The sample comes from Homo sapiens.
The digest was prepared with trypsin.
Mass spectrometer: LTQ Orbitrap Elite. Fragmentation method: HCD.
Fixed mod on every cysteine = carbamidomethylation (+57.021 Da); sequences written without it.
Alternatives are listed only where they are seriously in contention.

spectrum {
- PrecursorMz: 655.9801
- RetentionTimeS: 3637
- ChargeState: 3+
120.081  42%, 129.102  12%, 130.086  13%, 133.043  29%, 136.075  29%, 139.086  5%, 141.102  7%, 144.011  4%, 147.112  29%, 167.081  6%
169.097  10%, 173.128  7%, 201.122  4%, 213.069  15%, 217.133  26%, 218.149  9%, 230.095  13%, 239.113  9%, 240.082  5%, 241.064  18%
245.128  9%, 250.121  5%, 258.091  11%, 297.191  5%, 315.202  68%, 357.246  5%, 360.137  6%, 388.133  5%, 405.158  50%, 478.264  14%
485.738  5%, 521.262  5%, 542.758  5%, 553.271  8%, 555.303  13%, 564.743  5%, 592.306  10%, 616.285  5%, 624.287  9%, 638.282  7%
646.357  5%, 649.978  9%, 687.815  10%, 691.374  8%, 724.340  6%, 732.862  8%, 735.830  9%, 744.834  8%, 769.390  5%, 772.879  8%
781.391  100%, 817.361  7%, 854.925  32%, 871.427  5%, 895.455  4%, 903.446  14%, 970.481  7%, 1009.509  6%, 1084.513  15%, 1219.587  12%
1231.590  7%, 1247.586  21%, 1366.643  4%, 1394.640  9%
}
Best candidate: CPFPSRPDNGFVNYPAK, 0.99
PTMs: only the fixed ones | Elemental formula: C89H128N24O25S | Precursor mass error: -0.9 ppm | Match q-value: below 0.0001 | Protein: Beta-2-glycoprotein 1 (APOH, P02749) | Residues: 205-221 | Taxon: Homo sapiens | Observed mass: 1964.918 Da
Labelled peaks:
| m/z | ion |
|---|---|
| 781.391 | y14 2+ |
| 315.202 | y3 |
| 405.158 | b3 |
| 120.081 | Imm-F |
| 854.925 | y15 2+ |
| 147.112 | y1 |
| 136.075 | Imm-Y |
| 133.043 | a1 |
| 217.133 | internal PF-CO |
| 478.264 | y4 |
| 903.446 | y16 2+ |
| 230.095 | a2 |
| 130.086 | y1-NH3 |
| 129.102 | y1-H2O |
| 258.091 | b2 |
| 592.306 | y5 |
| 169.097 | internal PA |
| 687.815 | b12 2+ |
| 649.978 | prec-H2O 3+ |
| 218.149 | y2 |
| 735.830 | b13-H2O 2+ |
| 245.128 | internal PF |
| 553.271 | internal PSRPD |
| 744.834 | b13 2+ |
| 772.879 | y14-NH3 2+ |
| 732.862 | y13 2+ |
| 691.374 | y6 |
| 638.282 | b11 2+ |
| 817.361 | b14-H2O 2+ |
| 141.102 | internal PA-CO |
| 1009.509 | y9 |
| 724.340 | y13-NH3 2+ |
| 240.082 | b2-H2O |
| 564.743 | b10 2+ |
| 297.191 | y3-H2O |
| 521.262 | y14 3+ |
| 201.122 | y2-NH3 |
| 895.455 | y8 |